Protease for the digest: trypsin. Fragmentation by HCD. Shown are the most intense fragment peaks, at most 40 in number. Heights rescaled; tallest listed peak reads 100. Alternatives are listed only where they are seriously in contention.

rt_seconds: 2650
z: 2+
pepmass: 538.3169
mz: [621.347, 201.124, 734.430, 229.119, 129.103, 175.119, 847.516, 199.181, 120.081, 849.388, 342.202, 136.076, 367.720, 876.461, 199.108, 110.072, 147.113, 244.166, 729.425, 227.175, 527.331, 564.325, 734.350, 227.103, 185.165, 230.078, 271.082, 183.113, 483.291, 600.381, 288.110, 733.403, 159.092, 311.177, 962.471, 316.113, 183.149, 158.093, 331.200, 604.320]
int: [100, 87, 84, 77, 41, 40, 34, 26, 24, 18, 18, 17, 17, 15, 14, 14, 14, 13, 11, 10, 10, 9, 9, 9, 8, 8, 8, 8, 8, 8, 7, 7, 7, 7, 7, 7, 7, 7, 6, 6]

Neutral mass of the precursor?
Mass (neutral) 1074.619 Da, computed as (m/z − 1.00728) × 2.

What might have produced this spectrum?
DLLLGFNKR, 0.99

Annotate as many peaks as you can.
120.08  imm F
158.09  y1-17
175.12  y1
199.18  int(LL-28)
201.12  a2
227.18  int(LL)
229.12  b2
311.18  y5^2
342.20  b3
367.72  y6^2
564.33  y4
604.32  y5-17
621.35  y5
734.43  y6
847.52  y7

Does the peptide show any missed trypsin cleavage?
1 skipped, after K8.

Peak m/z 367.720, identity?
The peak at m/z 367.720 is the ion y6^2, which here means the last 6 residues (LGFNKR), charge 2+.